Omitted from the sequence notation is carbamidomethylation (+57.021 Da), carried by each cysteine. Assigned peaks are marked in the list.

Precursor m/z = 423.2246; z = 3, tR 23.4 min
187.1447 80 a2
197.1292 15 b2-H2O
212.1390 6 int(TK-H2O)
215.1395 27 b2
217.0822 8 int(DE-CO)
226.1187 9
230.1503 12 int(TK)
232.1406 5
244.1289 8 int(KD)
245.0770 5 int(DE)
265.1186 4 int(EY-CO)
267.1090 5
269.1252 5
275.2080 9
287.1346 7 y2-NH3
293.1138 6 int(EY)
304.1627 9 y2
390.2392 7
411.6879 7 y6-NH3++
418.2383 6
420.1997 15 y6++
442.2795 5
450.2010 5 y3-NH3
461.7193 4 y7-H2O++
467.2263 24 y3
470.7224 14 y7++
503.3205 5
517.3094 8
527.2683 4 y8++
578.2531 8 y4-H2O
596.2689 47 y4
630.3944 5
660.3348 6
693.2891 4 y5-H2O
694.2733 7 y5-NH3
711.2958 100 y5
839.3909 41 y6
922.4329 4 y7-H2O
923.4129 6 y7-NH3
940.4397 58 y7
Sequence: LTLTKDEYER (very strong)
Modified residues: none
Chemical formula: C55H90N14O20
Precursor error: +5.0 ppm
Matched intensity: 88%
Bonds covered: 7 of 9
Termini: one end was not made by the enzyme
Order not shown by the fragments: L1-T2, E9-R10

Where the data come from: Proteins were proteolysed with trypsin. Data were collected with HCD fragmentation on Q Exactive.